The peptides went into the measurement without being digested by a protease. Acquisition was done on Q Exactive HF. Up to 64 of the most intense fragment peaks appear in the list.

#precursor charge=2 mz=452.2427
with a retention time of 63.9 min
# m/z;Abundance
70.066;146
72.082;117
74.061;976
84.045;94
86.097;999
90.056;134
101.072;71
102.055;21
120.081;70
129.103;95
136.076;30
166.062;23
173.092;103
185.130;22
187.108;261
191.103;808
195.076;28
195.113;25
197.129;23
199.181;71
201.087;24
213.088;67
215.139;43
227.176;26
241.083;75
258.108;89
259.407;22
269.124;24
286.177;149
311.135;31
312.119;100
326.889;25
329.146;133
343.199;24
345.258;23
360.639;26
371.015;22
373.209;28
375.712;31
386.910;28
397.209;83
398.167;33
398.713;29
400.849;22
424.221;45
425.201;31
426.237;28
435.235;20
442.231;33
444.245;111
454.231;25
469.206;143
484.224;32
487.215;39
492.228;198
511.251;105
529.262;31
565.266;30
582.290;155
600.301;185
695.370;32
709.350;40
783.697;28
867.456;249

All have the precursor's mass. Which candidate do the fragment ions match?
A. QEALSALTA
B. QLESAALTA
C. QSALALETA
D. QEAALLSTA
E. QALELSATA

QEALSALTA (A). Number of matched b and y ions: 7 for A, 4 for B, 2 for C, 4 for D and 3 for E.

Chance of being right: 99%
Assigned peaks: 90.056 -> y1, 191.103 -> y2, 258.108 -> b2, 329.146 -> b3, 442.231 -> b4, 529.262 -> b5, 600.301 -> b6, 173.092 -> y2-H2O, 286.177 -> y3-H2O, 444.245 -> y5-H2O, 241.083 -> b2-NH3, 311.135 -> b3-H2O, 312.119 -> b3-NH3, 424.221 -> b4-H2O, 425.201 -> b4-NH3, 511.251 -> b5-H2O, 582.290 -> b6-H2O, 695.370 -> b7-H2O, 101.072 -> a1, 185.130 -> internal AL, 197.129 -> internal LT-H2O, 201.087 -> internal EA, 215.139 -> internal LT, 343.199 -> internal ALSA, 373.209 -> internal SALT, 74.061 -> imm(T), 84.045 -> imm(E-H2O), 86.097 -> imm(L/I), 102.055 -> imm(E)